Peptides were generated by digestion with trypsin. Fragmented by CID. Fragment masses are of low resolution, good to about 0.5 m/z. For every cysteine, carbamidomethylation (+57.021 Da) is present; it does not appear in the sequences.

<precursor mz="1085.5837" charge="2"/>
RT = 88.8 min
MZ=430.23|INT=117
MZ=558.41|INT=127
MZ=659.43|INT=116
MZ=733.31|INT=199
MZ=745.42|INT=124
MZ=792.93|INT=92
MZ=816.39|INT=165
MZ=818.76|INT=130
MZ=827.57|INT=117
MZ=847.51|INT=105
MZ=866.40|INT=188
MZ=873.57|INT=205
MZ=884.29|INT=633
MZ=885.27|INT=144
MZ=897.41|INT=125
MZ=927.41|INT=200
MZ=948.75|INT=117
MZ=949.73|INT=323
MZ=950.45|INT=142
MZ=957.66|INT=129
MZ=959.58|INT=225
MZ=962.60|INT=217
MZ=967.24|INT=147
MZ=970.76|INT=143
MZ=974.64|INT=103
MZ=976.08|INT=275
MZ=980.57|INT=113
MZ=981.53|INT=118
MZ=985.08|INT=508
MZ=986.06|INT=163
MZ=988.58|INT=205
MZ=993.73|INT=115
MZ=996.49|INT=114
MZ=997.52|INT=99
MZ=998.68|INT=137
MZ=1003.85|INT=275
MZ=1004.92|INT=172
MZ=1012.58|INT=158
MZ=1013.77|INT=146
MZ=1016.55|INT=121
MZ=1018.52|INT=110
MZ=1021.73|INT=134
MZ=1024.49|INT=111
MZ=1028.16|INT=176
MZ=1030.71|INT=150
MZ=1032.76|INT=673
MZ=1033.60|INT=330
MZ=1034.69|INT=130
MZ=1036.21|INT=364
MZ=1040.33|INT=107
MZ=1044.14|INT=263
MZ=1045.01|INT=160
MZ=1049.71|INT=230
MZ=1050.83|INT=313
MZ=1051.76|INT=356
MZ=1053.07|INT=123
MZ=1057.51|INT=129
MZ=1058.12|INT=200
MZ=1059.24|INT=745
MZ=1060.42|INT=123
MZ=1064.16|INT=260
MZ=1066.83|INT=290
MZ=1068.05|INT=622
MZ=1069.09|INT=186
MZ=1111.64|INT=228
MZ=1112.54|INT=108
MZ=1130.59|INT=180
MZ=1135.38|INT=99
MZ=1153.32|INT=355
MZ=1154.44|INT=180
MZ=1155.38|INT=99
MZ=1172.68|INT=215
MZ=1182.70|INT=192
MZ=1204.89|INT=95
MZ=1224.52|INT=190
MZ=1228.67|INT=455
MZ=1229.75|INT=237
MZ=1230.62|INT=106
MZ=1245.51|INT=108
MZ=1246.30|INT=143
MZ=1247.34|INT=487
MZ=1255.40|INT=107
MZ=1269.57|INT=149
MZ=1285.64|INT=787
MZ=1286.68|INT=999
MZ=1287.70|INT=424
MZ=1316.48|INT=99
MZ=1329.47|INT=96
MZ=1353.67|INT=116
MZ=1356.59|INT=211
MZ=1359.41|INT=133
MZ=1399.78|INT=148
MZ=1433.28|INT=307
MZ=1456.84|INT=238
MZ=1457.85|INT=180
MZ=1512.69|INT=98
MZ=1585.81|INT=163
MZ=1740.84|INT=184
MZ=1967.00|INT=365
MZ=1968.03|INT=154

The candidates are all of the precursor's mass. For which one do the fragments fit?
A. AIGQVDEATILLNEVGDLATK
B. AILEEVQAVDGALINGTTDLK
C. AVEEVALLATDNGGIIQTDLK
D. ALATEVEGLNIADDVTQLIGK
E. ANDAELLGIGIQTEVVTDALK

D = ALATEVEGLNIADDVTQLIGK. b and y ions matched to peaks: 10 for A, 4 for B, 4 for C, 21 for D and 4 for E.

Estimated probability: 99%
Matched peaks:
mz,ion
430.23,y4
558.41,y5
659.43,y6
866.40,b9-18
873.57,y8
884.29,b9
885.27,b9 iso1
980.57,b10-18
981.53,b10-17
988.58,y9
993.73,y19^2
998.68,b10
1059.24,y10
1060.42,y10 iso1
1111.64,b11
1112.54,b11 iso1
1172.68,y11
1182.70,b12
1286.68,y12
1287.70,y12 iso1
1399.78,y13
1456.84,y14
1457.85,y14 iso1
1585.81,y15
1740.84,b17
1967.00,b19
1968.03,b19 iso1